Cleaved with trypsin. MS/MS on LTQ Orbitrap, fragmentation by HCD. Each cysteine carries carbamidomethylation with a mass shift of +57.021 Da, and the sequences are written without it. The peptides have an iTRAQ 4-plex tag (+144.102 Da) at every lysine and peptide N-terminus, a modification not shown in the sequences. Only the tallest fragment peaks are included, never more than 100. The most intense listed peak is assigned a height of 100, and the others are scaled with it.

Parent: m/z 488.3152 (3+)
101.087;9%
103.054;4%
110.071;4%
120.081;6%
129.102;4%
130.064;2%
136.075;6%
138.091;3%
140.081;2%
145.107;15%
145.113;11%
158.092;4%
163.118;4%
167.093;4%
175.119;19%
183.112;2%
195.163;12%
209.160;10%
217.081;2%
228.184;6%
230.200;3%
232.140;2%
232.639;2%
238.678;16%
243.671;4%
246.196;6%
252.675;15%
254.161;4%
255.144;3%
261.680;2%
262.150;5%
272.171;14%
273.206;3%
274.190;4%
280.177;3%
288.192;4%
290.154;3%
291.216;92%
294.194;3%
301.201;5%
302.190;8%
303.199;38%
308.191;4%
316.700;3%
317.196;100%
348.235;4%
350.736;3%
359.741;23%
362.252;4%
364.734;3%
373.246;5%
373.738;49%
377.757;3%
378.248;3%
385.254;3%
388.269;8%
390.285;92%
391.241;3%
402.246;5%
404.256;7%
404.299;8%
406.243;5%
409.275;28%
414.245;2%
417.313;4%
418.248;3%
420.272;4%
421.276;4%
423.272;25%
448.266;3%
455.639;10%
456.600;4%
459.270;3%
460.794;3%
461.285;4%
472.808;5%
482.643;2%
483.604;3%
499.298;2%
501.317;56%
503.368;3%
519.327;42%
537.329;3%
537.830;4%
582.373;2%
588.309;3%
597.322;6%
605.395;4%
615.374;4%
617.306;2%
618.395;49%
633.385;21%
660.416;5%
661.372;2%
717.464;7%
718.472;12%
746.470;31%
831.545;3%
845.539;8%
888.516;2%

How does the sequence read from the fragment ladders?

Converting the precursor at m/z 488.3152 (3+) to neutral mass gives 1461.924 Da.

Reading from the C-terminal end, the y series starts at water plus a proton (19.018):
y1 291.216: +272.198 = K(+144.10)
y2 390.285: +99.069 = V
y3 519.327: +129.042 = E
y4 618.395: +99.068 = V
y5 717.464: +99.069 = V
The last y ion falls 745.47 short of MH+, which corresponds to a gap (residues unknown)

b ladder, read from the N-terminal end, beginning with a proton (1.007):
b1 417.313: +416.306 = K(+144.10) with the terminal +144.10
b3 633.385: +216.072 = a gap that fits D + T, or E + S (order open)
b4 746.470: +113.085 = L/I
b5 845.539: +99.069 = V

The steps fix K[gap 216.072]LVVEVK, where a mass stands for residues that they leave open. Any L could be I.

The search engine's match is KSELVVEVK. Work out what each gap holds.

216.072 Da is SE, whose residues add up to 216.075.
Calculated mass 1461.913 Da; observed 1461.924 Da.

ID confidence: fairly high, 90%
Peaks accounted for: b1++ = 209.16, internal-SE = 217.08, b2-H2O++ = 243.67, b2++ = 252.68, y1-H2O = 273.21, y1-NH3 = 274.19, y1 = 291.22, b3-H2O++ = 308.19, b3++ = 317.20, b4-H2O++ = 364.73, b4++ = 373.74, y2 = 390.29, b1 = 417.31, b5++ = 423.27, b6++ = 472.81, precursor-NH3+++ = 482.64, y3-H2O = 501.32, y3 = 519.33, b7++ = 537.33, a3 = 605.40, b3-H2O = 615.37, y4 = 618.40, b3 = 633.39, y5 = 717.46, a4 = 718.47, b4 = 746.47, b5 = 845.54